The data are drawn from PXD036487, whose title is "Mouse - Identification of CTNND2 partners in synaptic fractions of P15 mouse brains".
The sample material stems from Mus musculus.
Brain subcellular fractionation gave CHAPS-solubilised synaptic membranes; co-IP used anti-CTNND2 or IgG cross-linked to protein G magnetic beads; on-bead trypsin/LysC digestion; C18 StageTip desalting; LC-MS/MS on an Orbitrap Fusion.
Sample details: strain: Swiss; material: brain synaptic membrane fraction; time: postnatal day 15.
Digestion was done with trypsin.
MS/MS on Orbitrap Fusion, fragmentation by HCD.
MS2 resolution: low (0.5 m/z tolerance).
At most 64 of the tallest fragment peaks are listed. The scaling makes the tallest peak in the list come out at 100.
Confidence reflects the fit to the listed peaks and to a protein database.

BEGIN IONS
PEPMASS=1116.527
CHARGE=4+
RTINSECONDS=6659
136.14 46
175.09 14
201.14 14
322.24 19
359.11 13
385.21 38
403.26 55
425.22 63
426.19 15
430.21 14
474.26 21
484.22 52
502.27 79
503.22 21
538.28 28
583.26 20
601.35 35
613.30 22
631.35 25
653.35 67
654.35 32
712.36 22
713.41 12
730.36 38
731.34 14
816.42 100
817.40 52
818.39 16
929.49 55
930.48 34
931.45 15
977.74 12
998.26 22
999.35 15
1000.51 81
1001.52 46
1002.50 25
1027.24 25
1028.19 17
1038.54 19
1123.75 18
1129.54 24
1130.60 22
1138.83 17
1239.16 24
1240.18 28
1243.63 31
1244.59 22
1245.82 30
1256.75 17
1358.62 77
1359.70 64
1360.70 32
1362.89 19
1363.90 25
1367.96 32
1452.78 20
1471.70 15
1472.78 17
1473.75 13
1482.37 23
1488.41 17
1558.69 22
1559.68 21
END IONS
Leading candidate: VSDTVVEPYNATLSVHQLVENTDETYSIDNEALYDICFR
Match confidence: 0.99
Modified residues: none
Calculated monoisotopic mass: 4462.0799 Da
Share of listed intensity explained: 73%
Backbone bonds with an ion: 20 of 38
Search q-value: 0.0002
Protein's organism: Mus musculus
Neutral mass: 4462.079 Da
Residues whose order the peaks leave open: V1-T4, P8-L18, E20-D23, E24-Y26
Explained peaks:
y6 816.42
y8 1000.51
b5 502.27
y11 1358.62
y5 653.35
y11 iso1 1359.70
y3 425.22
b4 403.26
y7 929.49
y6 iso1 817.40
b5-18 484.22
y8 iso1 1001.52
immonium Y 136.14
b4-18 385.21
b7 730.36
b6 601.35
y7 iso1 930.48
y5 iso1 654.35
y10 1243.63
y4 538.28
b19^2 1027.24
y9 1129.54
y10 iso1 1244.59
b7-18 712.36
y13 1558.69
b5 iso1 503.22
a5 474.26
y13 iso1 1559.68
b6-18 583.26
y2 322.24
b25-18^2 1362.89
b23^2 1256.75
y12 iso1 1472.78
y3 iso1 426.19
y12 1471.70
y1 175.09
b7 iso1 731.34
b18^2 977.74
b7-18 iso1 713.41